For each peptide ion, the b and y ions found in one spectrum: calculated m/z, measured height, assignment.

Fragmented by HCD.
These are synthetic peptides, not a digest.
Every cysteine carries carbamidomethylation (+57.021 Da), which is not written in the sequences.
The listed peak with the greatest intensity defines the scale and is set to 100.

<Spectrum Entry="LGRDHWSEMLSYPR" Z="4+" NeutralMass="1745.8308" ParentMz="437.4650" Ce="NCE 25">
<mz>136.589 171.113 175.119 218.121 261.637 272.172 290.154 318.179 383.193 426.709 435.235 442.241 474.215 491.230 491.737 522.267 556.751 579.300 613.293 635.351 656.809 765.379 766.392 981.454 982.466 1112.494</mz>
<intensity>2.6 8.9 14.5 1.9 1.5 58.2 1.4 2.6 4.8 10.3 23.9 1.9 1.8 100.0 49.2 73.9 61.3 5.2 12.1 7.0 9.4 3.6 2.2 3.8 2.6 1.9</intensity>
<ion>"y2++" "b2" "y1" "y3++" "y4++" "y2" "b5++" "y5++" "b6++" "b7++" "y3" "b4" "y11+++" "b8++" "y8++" "y4" "b9++" "b5" "b10++" "y5" "b11++" "b6" "y6" "b8" "y8" "b9"</ion>
</Spectrum>

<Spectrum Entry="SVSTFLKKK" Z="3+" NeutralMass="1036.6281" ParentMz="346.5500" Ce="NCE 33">
<mz>147.113 187.108 258.697 275.208 332.231 382.755 403.303 426.271 516.387 663.455 764.503 851.535</mz>
<intensity>61.5 38.4 2.7 100.0 36.6 27.5 65.9 31.7 85.7 93.0 12.5 7.8</intensity>
<ion>"y1" "b2" "y4++" "y2" "y5++" "y6++" "y3" "y7++" "y4" "y5" "y6" "y7"</ion>
</Spectrum>

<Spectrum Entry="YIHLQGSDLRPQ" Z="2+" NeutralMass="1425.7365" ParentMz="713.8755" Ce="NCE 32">
<mz>147.076 244.129 277.155 400.230 414.214 513.314 527.298 575.802 592.315 628.341 632.344 655.356 715.373 772.395 799.410 900.453 914.437 1013.537 1150.596 1183.622</mz>
<intensity>11.9 48.8 3.0 4.8 100.0 77.5 26.3 96.0 4.2 6.0 7.8 10.5 8.2 66.4 2.2 100.0 8.1 99.7 23.7 3.7</intensity>
<ion>"y1" "y2" "b2" "y3" "b3" "y4" "b4" "y10++" "b10++" "y5" "y11++" "b5" "y6" "y7" "b7" "y8" "b8" "y9" "y10" "b10"</ion>
</Spectrum>